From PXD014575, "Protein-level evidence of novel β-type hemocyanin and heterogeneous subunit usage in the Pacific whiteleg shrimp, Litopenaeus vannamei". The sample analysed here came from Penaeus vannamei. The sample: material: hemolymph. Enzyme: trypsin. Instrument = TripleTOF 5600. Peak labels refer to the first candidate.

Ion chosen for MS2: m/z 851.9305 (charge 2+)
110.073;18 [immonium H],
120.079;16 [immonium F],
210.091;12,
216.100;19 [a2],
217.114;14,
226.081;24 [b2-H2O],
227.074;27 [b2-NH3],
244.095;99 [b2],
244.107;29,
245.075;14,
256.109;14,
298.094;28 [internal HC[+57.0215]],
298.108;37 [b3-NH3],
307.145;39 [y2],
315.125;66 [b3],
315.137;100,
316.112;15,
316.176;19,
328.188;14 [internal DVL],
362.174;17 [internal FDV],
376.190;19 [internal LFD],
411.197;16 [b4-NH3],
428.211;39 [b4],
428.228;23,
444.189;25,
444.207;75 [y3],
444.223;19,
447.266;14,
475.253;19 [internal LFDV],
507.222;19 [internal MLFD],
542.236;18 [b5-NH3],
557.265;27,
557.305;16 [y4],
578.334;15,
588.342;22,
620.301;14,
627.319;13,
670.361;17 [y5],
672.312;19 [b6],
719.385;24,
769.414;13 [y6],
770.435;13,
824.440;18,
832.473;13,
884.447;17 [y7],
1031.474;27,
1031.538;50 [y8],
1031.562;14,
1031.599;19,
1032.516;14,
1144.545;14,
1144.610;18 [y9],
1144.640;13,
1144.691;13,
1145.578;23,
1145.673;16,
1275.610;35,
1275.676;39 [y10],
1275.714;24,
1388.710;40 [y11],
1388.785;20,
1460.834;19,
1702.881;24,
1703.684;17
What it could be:
#1 NEALMLFDVLIHC[+57.0215]K (0.99)
PTMs: carbamidomethylation on C13
Theoretical neutral mass: 1701.8582 Da
Precursor error: -6.9 ppm
Explained intensity: 53%
Bonds covered: 11 of 13
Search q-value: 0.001
Order not fixed by the main ion series: N1-E2, C13-K14